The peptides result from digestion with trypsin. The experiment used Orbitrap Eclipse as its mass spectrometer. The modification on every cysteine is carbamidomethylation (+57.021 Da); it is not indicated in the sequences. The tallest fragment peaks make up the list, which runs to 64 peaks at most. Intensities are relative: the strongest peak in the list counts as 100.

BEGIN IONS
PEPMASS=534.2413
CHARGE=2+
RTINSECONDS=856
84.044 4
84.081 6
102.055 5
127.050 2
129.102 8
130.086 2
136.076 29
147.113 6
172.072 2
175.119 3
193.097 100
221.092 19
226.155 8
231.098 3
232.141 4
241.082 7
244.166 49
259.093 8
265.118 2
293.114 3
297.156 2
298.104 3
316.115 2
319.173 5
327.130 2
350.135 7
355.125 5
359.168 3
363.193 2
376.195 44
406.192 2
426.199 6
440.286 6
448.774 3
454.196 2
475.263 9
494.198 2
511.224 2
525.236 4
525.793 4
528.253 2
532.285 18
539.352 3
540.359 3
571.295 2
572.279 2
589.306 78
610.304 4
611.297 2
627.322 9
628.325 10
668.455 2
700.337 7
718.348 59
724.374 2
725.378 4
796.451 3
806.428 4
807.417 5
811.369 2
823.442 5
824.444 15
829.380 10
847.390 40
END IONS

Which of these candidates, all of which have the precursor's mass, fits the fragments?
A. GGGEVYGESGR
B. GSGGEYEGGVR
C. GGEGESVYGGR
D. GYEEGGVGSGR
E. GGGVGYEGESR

GYEEGGVGSGR, candidate D. b and y ion matches: 4 for A, 1 for B, 2 for C, 11 for D and 2 for E.

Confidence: almost certain, 99%
What each peak is: 84.044 is immonium E-H2O | 102.055 is immonium E | 136.076 is immonium Y | 175.119 is y1+ | 193.097 is a2+ | 221.092 is b2+ | 231.098 is internal-EE-CO | 232.141 is y2+ | 241.082 is internal-EE-H2O | 259.093 is internal-EE | 265.118 is internal-YE-CO | 293.114 is internal-YE | 298.104 is internal-EEG-H2O | 316.115 is internal-EEG | 319.173 is y3+ | 350.135 is b3+ | 359.168 is y4-NH3+ | 376.195 is y4+ | 475.263 is y5+ | 525.236 is parent-H2O++ | 532.285 is y6+ | 571.295 is y7-H2O+ | 572.279 is y7-NH3+ | 589.306 is y7+ | 700.337 is y8-H2O+ | 718.348 is y8+ | 829.380 is y9-H2O+ | 847.390 is y9+
Further peaks fit a co-eluting peptide: GNNNKVPVPK (2+), giving 147.113 is y1+ | 172.072 is b2+ | 244.166 is y2+ | 440.286 is y4+ | 528.253 is b5+ | 539.352 is y5+ | 627.322 is b6+ | 724.374 is b7+ | 823.442 is b8+